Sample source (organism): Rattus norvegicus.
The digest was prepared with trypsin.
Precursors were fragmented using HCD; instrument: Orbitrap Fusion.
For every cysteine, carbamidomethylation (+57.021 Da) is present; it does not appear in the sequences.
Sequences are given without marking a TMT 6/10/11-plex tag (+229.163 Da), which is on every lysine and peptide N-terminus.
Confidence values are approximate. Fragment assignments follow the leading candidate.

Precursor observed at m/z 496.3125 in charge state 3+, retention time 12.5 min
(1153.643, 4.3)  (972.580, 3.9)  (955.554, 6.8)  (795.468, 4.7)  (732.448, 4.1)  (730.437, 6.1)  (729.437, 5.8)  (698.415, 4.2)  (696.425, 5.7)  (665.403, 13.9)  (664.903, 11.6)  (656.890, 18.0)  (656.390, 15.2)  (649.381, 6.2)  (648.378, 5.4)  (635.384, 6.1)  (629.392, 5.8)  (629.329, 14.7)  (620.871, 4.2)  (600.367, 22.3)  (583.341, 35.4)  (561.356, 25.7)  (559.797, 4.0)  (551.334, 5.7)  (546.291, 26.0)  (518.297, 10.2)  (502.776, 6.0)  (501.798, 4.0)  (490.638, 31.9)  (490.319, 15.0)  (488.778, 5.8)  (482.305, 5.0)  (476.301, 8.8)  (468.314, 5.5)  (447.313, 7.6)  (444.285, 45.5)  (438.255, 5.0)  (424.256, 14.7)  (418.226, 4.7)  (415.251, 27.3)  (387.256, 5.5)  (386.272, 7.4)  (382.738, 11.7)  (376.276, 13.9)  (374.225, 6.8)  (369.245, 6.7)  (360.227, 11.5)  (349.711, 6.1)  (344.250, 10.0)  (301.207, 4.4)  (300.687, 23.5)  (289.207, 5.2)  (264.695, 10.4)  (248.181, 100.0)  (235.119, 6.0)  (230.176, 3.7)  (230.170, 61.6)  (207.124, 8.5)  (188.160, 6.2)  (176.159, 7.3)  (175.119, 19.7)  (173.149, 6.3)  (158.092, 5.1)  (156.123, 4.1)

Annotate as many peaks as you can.
cleaved tag at 230.170, y5^2 at 444.285, b3-NH3 at 583.341, p-NH3^3 at 490.638, b3^2 at 300.687, b3 at 600.367, y1 at 175.119, b1 at 386.272, b6 at 955.554, y3-NH3 at 629.392, b4-NH3 at 696.425, y7^2 at 551.334, b2-NH3 at 468.314, y1-NH3 at 158.092, y6^2 at 501.798

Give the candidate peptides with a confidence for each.
  RVDIQNKR | 99%

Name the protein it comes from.
Purine rich element binding protein A (Pura, A0A8I5YBE8), residues 64 to 71.